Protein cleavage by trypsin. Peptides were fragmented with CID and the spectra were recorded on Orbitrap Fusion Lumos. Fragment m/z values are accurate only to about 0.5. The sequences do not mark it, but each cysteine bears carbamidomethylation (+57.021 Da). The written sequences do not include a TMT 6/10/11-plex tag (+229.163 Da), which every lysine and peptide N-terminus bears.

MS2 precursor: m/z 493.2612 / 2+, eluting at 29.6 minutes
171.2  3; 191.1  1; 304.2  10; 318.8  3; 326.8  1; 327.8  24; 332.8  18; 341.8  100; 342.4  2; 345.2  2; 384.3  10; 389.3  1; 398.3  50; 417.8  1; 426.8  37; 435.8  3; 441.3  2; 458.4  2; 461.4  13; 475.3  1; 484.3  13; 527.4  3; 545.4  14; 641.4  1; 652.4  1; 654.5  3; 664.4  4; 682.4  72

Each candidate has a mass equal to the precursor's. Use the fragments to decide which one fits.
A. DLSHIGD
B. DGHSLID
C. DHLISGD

A, namely DLSHIGD. Ion matches (b and y): 11 for A, 3 for B and 5 for C.

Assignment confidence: 0.99
Peaks accounted for: b(4)++ (341.8), b(4)+ (682.4), b(5)++ (398.3), b(6)++ (426.8), b(4)-H2O++ (332.8), b(3)+ (545.4), precursor-H2O++ (484.3), y(3)+ (304.2), b(4)-H2O+ (664.4), b(3)-H2O+ (527.4), a(4)+ (654.5), b(1)+ (345.2), y(4)+ (441.3), b(2)+ (458.4), y(2)+ (191.1)